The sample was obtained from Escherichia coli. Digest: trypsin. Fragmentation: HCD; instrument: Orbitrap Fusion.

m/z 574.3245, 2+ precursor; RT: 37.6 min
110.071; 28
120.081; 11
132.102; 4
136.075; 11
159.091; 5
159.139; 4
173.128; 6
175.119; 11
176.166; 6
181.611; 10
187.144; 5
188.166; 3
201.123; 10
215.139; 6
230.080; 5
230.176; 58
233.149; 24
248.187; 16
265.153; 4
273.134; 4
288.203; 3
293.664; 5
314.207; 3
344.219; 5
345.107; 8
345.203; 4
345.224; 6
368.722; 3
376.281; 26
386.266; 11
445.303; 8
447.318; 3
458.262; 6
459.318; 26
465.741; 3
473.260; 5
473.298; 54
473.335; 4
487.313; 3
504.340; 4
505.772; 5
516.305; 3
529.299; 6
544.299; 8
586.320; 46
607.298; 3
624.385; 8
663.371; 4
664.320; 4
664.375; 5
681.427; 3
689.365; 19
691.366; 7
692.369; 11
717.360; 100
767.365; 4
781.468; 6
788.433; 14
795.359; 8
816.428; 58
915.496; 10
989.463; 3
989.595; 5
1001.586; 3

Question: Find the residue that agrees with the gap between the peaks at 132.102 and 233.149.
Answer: The gap comes to 101.047. The residue that fits is threonine (T), residue mass 101.048.

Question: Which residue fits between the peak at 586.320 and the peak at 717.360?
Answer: That is a gap of 131.040, so it matches methionine (M) (residue mass 131.040).

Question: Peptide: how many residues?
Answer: Residue count: 9.

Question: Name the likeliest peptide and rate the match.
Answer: (+229.16)-NNAGMVVTL
Assignment confidence: confident, 99%

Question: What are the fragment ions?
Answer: y1 +L 132.10 | y2 +T 233.15 | b1 +(+229.16)-N 344.22 | b2 +N 458.26 | b3 +A 529.30 | b4 +G 586.32 | b5 +M 717.36 | b6 +V 816.43 | b7 +V 915.50 | y2-18 215.14 | y3-18 314.21 | a5 689.37 | a6 788.43

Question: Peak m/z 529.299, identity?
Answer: What appears at m/z 529.299 is b3, namely the first 3 residues (NNA), charge 1+.

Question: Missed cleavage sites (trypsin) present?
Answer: Missed cleavages: none.

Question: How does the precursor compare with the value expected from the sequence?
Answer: We calculate m/z 574.3208, so the error is +6.5 ppm.